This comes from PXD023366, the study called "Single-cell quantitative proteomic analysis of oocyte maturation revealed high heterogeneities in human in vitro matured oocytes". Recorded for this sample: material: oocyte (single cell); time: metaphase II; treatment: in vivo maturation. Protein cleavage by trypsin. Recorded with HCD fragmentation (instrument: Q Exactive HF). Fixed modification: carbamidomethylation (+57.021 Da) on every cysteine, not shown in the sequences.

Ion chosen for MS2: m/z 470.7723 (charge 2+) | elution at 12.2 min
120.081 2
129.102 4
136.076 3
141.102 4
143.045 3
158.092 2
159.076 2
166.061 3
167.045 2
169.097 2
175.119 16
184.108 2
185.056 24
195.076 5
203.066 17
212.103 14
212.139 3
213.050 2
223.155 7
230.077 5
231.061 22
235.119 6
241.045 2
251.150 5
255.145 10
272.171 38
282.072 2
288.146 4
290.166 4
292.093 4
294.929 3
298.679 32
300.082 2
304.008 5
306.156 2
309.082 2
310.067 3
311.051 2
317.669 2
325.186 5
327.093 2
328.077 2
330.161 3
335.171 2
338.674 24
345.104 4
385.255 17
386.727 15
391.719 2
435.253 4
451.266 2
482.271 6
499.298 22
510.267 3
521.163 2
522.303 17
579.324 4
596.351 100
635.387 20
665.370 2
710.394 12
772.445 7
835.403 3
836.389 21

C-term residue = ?
Arginine (R)

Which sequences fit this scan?
APHLAYLR 99%

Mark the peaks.
y1 +R = 175.119 | y3 +YL = 451.266 | y4 +A = 522.303 | y5 +L = 635.387 | y6 +H = 772.445 | y6^2 = 386.727 | y7^2 +P = 435.253 | b2 +AP = 169.097 | b3 +H = 306.156 | y1-17 = 158.092 | b3-18 = 288.146 | a2 = 141.102 | imm Y = 136.076
Probable co-eluting peptide: DDNPNLPR, charge 2, m/z 470.73; its peaks: b2 = 231.061 | y2 = 272.171 | b3 = 345.104 | y3 = 385.255 | y4 = 499.298 | y5 = 596.351 | y6 = 710.394